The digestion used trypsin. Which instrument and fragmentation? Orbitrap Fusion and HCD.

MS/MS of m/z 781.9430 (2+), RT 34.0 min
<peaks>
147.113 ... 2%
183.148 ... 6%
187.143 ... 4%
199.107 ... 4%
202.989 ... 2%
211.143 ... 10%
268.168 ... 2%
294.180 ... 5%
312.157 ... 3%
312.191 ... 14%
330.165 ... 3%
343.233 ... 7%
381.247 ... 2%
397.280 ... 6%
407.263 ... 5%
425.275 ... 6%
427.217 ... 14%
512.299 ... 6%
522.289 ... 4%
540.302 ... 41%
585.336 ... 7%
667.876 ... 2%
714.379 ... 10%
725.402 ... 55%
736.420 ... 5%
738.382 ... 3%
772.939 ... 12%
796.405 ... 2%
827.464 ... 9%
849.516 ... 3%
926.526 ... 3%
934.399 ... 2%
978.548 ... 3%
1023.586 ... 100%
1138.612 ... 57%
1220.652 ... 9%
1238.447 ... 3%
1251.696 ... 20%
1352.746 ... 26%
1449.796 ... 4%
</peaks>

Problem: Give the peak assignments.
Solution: y1 147.113 | y3 343.233 | y6 585.336 | y7 714.379 | y8 827.464 | y9 926.526 | y10 1023.586 | y10++ 512.299 | y11 1138.612 | y12 1251.696 | y13 1352.746 | y14 1449.796 | y14++ 725.402 | b2 211.143 | b3 312.191 | b4 425.275 | b5 540.302 | b7 736.420 | b8 849.516 | b9 978.548 | b12 1220.652 | y13-H2O++ 667.876 | b3-H2O 294.180 | b4-H2O 407.263 | b5-H2O 522.289 | a2 183.148 | a4 397.280 | prec-H2O++ 772.939 | internal PT 199.107 | internal DPV 312.157 | internal TID 330.165 | internal PTID 427.217

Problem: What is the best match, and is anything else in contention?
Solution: LPTIDPVIQ[Deamidated]GANPVK (firm, 99%)

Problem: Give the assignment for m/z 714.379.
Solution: m/z 714.379 is due to y7, that is, the last 7 residues (QGANPVK), charge 1+.